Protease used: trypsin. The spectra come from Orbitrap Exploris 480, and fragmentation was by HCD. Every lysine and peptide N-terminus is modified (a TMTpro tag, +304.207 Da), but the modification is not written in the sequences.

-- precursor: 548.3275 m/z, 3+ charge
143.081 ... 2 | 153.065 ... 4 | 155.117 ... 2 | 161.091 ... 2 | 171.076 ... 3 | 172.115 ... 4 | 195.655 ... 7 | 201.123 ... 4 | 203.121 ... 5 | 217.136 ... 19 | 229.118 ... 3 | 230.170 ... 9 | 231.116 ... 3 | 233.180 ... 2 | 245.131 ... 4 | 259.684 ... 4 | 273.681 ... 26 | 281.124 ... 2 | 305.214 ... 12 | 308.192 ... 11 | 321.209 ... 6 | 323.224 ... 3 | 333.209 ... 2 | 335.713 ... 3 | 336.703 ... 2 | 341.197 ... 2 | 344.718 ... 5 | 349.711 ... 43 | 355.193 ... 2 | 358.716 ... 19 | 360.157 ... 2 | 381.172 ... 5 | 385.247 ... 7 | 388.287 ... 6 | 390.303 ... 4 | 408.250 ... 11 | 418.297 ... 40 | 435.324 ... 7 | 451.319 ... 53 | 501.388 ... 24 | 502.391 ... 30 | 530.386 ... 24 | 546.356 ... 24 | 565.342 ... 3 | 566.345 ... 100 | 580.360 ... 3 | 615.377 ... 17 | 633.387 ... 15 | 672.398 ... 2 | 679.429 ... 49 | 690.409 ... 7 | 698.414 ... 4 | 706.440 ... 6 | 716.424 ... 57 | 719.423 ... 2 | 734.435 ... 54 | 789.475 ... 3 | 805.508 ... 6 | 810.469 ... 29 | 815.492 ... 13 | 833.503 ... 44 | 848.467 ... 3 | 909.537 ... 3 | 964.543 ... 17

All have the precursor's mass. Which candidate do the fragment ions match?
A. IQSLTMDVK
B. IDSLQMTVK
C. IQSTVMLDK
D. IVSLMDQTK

Candidate C, IQSTVMLDK. b and y ions with a match: 5 for A, 2 for B, 11 for C and 2 for D.

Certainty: secure
Fragment assignments: 201.123 [internal TV], 203.121 [internal VM-CO], 217.136 [internal ML-CO], 229.118 [internal LD], 231.116 [internal VM], 245.131 [internal ML], 305.214 [intact tag], 360.157 [internal MLD], 390.303 [a1+], 418.297 [b1+], 451.319 [y1+], 546.356 [b2+], 566.345 [y2+], 615.377 [b3-H2O+], 633.387 [b3+], 679.429 [y3+], 706.440 [a4+], 716.424 [b4-H2O+], 734.435 [b4+], 805.508 [a5+], 810.469 [y4+], 815.492 [b5-H2O+], 833.503 [b5+], 909.537 [y5+], 964.543 [b6+]